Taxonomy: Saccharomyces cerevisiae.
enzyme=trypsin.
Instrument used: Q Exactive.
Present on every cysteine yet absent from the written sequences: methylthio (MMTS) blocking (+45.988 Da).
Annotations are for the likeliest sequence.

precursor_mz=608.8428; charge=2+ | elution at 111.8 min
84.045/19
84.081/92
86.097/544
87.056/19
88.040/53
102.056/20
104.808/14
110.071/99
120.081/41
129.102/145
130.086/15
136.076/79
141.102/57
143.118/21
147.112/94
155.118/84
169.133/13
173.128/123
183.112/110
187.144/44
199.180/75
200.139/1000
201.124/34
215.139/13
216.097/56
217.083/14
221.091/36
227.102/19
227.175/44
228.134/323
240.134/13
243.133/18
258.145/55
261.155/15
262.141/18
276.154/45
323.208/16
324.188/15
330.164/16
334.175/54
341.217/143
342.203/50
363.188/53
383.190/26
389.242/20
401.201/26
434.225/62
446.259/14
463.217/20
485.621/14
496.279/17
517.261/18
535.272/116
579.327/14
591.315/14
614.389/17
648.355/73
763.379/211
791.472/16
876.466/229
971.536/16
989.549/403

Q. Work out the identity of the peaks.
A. 147.112 y_1; 262.141 y_2; 363.188 y_3; 434.225 y_4; 535.272 y_5; 648.355 y_6; 763.379 y_7; 876.466 y_8; 989.549 y_9; 228.134 b_2; 341.217 b_3; 129.102 y_1-H2O; 130.086 y_1-NH3; 517.261 y_5-H2O; 971.536 y_9-H2O; 323.208 b_3-H2O; 324.188 b_3-NH3; 87.056 a_1; 200.139 a_2; 187.144 internal IT-CO; 199.180 internal IL-CO; 215.139 internal IT; 217.083 internal TD; 227.175 internal IL; 330.164 internal DIT; 342.203 internal LID; 401.201 internal DITA; 84.081 immonium K-NH3; 86.097 immonium L/I; 88.040 immonium D

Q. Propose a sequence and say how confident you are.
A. NILIDITATDK - high, 99%

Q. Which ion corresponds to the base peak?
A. Identity of m/z 200.139: a_2 - the first 2 residues (NI), charge 1+, minus CO.